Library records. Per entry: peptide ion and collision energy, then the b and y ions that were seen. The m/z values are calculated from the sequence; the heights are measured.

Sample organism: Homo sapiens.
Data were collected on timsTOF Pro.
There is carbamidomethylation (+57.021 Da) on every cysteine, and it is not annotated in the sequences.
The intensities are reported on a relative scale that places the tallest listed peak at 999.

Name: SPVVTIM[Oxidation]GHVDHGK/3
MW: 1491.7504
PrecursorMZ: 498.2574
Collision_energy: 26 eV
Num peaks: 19
284.160 639 b3
341.193 289 y3
375.188 243 y7++
383.229 325 b4
448.706 350 y8++
456.220 254 y4
484.277 431 b5
505.248 335 y9++
555.289 330 y5
555.772 730 y10++
597.361 122 b6
605.306 715 y11++
654.840 274 y12++
692.347 497 y6
703.366 325 y13++
749.369 999 y7
896.404 122 y8
1110.536 162 y10
1209.604 147 y11

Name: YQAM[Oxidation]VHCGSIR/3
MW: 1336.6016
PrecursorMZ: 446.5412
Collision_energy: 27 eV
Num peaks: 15
288.203 649 y2
365.177 855 y6++
375.235 587 y3
414.711 566 y7++
432.257 443 y4
482.194 113 b8++
488.229 443 y8++
510.202 463 b4
523.747 113 y9++
587.776 412 y10++
592.287 906 y5
729.346 999 y6
828.414 422 y7
975.450 566 y8
1046.487 319 y9

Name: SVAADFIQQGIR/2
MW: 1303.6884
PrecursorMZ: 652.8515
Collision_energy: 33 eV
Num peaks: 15
258.145 122 b3
288.203 197 y2
329.182 157 b4
345.224 673 y3
444.209 374 b5
473.283 657 y4
591.277 208 b6
601.342 999 y5
704.361 263 b7
714.426 433 y6
832.420 90 b8
861.494 704 y7
976.521 523 y8
1047.558 220 y9
1118.595 236 y10

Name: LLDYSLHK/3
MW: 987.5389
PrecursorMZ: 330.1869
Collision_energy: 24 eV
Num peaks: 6
284.172 999 y2
342.202 240 b3
397.256 317 y3
484.288 524 y4
647.351 246 y5
762.378 289 y6

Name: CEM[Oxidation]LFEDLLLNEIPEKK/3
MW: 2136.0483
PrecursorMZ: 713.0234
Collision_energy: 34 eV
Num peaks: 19
275.208 652 y2
404.250 469 y3
429.240 565 y7++
437.116 912 b3
501.303 999 y4
542.324 817 y9++
550.200 278 b4
614.387 704 y5
697.268 582 b5
743.430 556 y6
794.435 539 y13++
850.977 434 y14++
857.473 513 y7
924.495 582 y15++
941.338 339 b7
970.557 695 y8
1054.422 96 b8
1083.641 287 y9
1167.506 417 b9

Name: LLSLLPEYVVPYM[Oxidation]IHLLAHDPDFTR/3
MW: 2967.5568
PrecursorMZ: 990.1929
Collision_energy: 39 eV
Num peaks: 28
314.207 502 b3
423.235 229 y3
427.292 999 b4
444.204 197 y7++
540.376 468 b5
635.315 195 y5
637.428 122 b6
717.878 174 y12++
750.342 171 y6
766.471 253 b7
887.401 81 y7
921.454 290 y15++
929.534 61 b8
958.438 282 y8
970.988 35 y16++
1020.522 105 y17++
1071.522 32 y9
1102.054 142 y18++
1127.671 96 b10
1166.575 110 y19++
1167.632 102 b20++
1184.606 136 y10
1215.102 941 y20++
1216.158 38 b21++
1271.644 122 y21++
1273.672 102 b22++
1328.186 29 y22++
1371.702 61 y23++

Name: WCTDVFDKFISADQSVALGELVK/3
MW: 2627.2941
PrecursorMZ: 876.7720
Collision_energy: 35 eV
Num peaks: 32
347.117 361 b2
359.265 628 y3
448.165 466 b3
522.308 571 y10++
545.329 999 y5
563.192 419 b4
600.263 476 b9++
615.340 495 y12++
658.413 457 y6
662.260 733 b5
700.321 447 b11++
715.398 894 y14++
729.451 485 y7
735.840 428 b12++
788.933 875 y15++
828.519 580 y8
857.383 380 b14++
900.898 695 b15++
910.494 504 y17++
915.551 476 y9
950.433 342 b16++
985.951 657 b17++
1033.562 657 y19++
1043.609 666 y10
1052.451 95 b8
1071.004 495 b19++
1141.599 780 y21++
1158.636 571 y11
1199.519 276 b9
1229.674 200 y12
1316.706 200 y13
1429.790 514 y14

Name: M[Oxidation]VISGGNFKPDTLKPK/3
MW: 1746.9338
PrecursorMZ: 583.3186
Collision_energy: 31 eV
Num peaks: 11
244.166 380 y2
247.111 619 b2
360.195 900 b3
372.261 549 y3
447.227 703 b4
586.392 999 y5
632.306 788 b12++
694.880 647 y13++
751.422 577 y14++
798.472 478 y7
800.956 802 y15++

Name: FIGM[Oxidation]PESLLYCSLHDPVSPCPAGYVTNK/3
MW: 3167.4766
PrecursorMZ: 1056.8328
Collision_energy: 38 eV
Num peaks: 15
261.160 383 b2
318.181 598 b3
362.203 999 y3
465.217 560 b4
553.769 364 y10++
597.285 467 y11++
624.335 598 y5
691.312 439 b6
695.345 532 y13++
778.344 345 b7
821.388 486 y15++
988.468 831 b17++
1031.984 401 b18++
1352.641 560 y24++
1389.683 121 y13

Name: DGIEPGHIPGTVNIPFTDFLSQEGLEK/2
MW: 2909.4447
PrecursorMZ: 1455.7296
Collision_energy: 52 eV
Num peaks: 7
575.304 662 y5
706.315 999 b7
819.400 505 b8
1050.547 120 y9
1173.590 782 b12
1266.621 614 y11
1510.742 759 y13

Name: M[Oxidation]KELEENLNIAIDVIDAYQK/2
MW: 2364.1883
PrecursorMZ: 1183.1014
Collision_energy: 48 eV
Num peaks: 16
276.138 710 b2
405.180 638 b3
438.235 518 y3
509.272 999 y4
518.264 578 b4
624.299 614 y5
647.307 759 b5
737.383 879 y6
776.349 409 b6
836.451 397 y7
890.392 277 b7
951.478 819 y8
1003.477 518 b8
1117.519 590 b9
1135.599 277 y10
1230.604 638 b10

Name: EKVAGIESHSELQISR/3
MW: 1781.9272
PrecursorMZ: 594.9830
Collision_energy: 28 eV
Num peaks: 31
243.140 134 b5++
258.145 110 b2
262.151 215 y2
357.213 382 b3
375.235 248 y3
428.250 215 b4
485.259 443 y8++
485.272 357 b5
503.294 134 y4
519.764 305 b10++
528.775 617 y9++
584.286 252 b11++
593.297 621 y10++
616.378 195 y5
640.828 260 b12++
649.839 195 y11++
678.349 702 y12++
704.857 349 b13++
713.868 999 y13++
727.398 199 b7
745.420 93 y6
761.399 171 b14++
763.402 638 y14++
814.430 219 b8
827.450 272 y15++
832.452 260 y7
969.511 142 y8
1056.543 191 y9
1167.564 361 b11
1185.586 166 y10
1355.691 219 y12

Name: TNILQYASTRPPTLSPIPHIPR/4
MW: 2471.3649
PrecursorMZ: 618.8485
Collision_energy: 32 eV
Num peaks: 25
216.098 532 b2
272.172 271 y2
310.187 572 y5++
329.182 653 b3
385.256 226 y3
415.256 271 y7++
442.266 206 b4
522.315 422 y4
570.325 291 b5
614.364 226 y11++
619.367 999 y5
662.890 191 y12++
732.452 316 y6
740.941 146 y13++
791.465 231 y14++
822.441 266 b15++
829.504 391 y7
834.981 598 y15++
870.499 738 y16++
870.968 517 b16++
916.536 241 y8
927.510 55 b17++
952.031 331 y17++
1016.060 241 y18++
1072.602 151 y19++